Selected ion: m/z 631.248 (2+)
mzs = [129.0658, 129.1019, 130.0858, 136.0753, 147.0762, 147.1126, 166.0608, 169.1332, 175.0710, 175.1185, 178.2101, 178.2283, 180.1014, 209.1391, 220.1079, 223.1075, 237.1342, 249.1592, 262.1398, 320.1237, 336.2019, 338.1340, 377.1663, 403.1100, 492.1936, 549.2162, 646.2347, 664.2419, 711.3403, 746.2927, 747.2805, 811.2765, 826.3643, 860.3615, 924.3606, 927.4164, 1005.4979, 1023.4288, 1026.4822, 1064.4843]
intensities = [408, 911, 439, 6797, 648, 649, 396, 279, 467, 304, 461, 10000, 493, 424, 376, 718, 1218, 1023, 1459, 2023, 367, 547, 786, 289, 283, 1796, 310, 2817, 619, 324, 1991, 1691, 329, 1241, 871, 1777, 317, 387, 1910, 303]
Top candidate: SSYLM[+15.9949]N[+0.9840]GDDDK [very high, 99%]
Elemental formula: C50H76N12O24S; Theoretical neutral mass: 1260.4816 Da; Share of listed intensity explained: 54%; Backbone bonds with an ion: 9 of 10; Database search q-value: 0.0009; Neutral mass: 1260.481 Da
Fragment annotation: 147.1126 = y_1, 262.1398 = y_2, 377.1663 = y_3, 492.1936 = y_4, 549.2162 = y_5, 664.2419 = y_6, 811.2765 = y_7, 924.3606 = y_8, 175.0710 = b_2, 338.1340 = b_3, 129.1019 = y_1-H2O, 130.0858 = y_1-NH3, 646.2347 = y_6-H2O, 747.2805 = y_7-CH4SO, 860.3615 = y_8-CH4SO, 1023.4288 = y_9-CH4SO, 320.1237 = b_3-H2O, 147.0762 = a_2, 403.1100 = internal N[+0.9840]GDD, 136.0753 = immonium Y

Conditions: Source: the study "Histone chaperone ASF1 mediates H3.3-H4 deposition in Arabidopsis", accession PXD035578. The specimen is from Arabidopsis thaliana. Sample conditions: strain: Col-0; method: IP-MS, 140 min gradient, Orbitrap. Proteins were subjected to digestion with trypsin. The fragments were produced by HCD.